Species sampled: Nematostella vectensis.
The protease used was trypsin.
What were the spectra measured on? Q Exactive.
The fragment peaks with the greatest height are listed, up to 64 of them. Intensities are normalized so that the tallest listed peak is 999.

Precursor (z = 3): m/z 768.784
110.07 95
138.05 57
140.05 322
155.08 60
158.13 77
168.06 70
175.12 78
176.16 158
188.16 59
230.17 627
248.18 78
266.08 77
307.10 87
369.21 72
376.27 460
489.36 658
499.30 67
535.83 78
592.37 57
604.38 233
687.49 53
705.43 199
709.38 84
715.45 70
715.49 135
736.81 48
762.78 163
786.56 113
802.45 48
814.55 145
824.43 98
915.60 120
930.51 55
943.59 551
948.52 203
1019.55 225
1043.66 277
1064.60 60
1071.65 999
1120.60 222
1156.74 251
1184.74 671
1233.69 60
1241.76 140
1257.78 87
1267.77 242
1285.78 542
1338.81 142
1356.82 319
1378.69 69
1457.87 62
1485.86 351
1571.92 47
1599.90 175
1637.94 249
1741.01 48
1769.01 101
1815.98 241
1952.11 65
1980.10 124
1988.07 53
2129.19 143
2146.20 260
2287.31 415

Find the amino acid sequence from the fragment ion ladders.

From precursor m/z 768.784 and charge 3+, the neutral mass comes to 2303.330 Da.

The y ions, taken from the C-terminus, build up from water plus a proton (19.018):
y1 376.27: +357.25 = K(+229.16)
y2 489.36: +113.09 = L/I
y3 604.38: +115.02 = D
y4 705.43: +101.05 = T
y6 948.52: +243.09 = perhaps D + Q, or E + N, or G + W (order unknown)
y7 1019.55: +71.03 = A
y8 1120.60: +101.05 = T
y9 1233.69: +113.09 = L/I
The gap from the last y ion to the whole peptide (MH+) is 1070.65, which corresponds to a stretch of undetermined residues

We read the b series from the N-terminus, starting from a proton (1.007):
b2 715.49: +714.48 = perhaps K(+229.16) + Q, after taking off the terminal +229.16 (order unknown)
b3 814.55: +99.06 = V
b4 943.59: +129.04 = E
b5 1071.65: +128.06 = Q
b6 1184.74: +113.09 = L/I
b7 1285.78: +101.04 = T
b8 1356.82: +71.04 = A
b9 1485.86: +129.04 = E
b10 1599.90: +114.04 = N
b12 1815.98: +216.08 = perhaps D + T, or E + S (order unknown)
Delta (MH+ - H2O - last b): 470.35 = perhaps K(+229.16) + L/I (order unknown)

That gives <714.48>VEQLTAENTDLK[TMT6plex]; these steps do not settle the rest. Mass does not tell L from I, so L stands for either.

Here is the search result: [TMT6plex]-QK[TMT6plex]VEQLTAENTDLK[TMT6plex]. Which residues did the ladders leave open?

714.48 Da is [TMT6plex]-QK[TMT6plex], whose residues add up to 714.479.
The peptide's calculated mass is 2303.331 Da.

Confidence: 99%
Peaks accounted for: 230.17 tag ion | 376.27 y1 | 489.36 y2 | 604.38 y3 | 687.49 a2 | 705.43 y4 | 715.49 b2 | 762.78 precursor-H2O^3+ | 786.56 a3 | 802.45 y5-NH3 | 814.55 b3 | 915.60 a4 | 930.51 y6-H2O | 943.59 b4 | 948.52 y6 | 1019.55 y7 | 1043.66 a5 | 1071.65 b5 | 1120.60 y8 | 1156.74 a6 | 1184.74 b6 | 1233.69 y9 | 1257.78 a7 | 1267.77 b7-H2O | 1285.78 b7 | 1338.81 b8-H2O | 1356.82 b8 | 1457.87 a9 | 1485.86 b9 | 1599.90 b10 | 1815.98 b12